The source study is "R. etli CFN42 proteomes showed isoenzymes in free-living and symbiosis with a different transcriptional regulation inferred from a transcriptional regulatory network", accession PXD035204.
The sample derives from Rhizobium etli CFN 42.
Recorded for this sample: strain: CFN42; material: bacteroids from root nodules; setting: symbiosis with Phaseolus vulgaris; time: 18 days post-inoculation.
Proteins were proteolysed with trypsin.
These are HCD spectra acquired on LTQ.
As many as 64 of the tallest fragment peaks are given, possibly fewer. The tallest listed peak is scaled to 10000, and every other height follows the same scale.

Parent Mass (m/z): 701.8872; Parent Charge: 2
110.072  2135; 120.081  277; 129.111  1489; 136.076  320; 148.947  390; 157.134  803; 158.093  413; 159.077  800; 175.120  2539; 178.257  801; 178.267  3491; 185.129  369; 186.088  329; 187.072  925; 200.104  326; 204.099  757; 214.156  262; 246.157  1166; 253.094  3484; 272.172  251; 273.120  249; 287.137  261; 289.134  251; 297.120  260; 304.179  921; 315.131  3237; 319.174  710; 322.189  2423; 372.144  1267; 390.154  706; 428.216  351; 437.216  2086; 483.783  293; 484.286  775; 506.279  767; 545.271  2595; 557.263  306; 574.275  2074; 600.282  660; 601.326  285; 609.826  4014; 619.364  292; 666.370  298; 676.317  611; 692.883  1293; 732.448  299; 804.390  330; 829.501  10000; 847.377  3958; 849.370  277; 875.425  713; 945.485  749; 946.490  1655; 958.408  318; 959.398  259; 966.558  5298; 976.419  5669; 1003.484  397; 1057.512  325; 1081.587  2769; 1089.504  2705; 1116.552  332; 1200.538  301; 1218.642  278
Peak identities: 175.12 (y1 +R) | 506.28 (y4 +TVM) | 619.36 (y5 +I) | 732.45 (y6 +L) | 829.50 (y7 +P) | 966.56 (y8 +H) | 483.78 (y8++) | 1081.59 (y9 +D) | 1218.64 (y10 +H) | 609.83 (y10++) | 666.37 (y11++ +I) | 185.13 (b2 +AI) | 322.19 (b3 +H) | 437.22 (b4 +D) | 574.28 (b5 +H) | 158.09 (y1-NH3) | 289.13 (y2-NH3) | 304.18 (b3-H2O) | 157.13 (a2) | 692.88 (parent-H2O++) | 253.09 (int(HD)) | 390.15 (int(HDH)) | 110.07 (imm. H)
Rank 1: AIHDHPLITVMR
How sure: 99%
Mods: none
Elemental formula: C62H103N19O16S
Calculated mass: 1401.7551 Da
Precursor mass error: +3.4 ppm
Explained intensity: 52%
Cleavages seen: 9 of 11
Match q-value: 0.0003
Protein's organism: Rhizobium etli
Measured neutral mass: 1401.760 Da
Order not shown by the fragments: T9-M11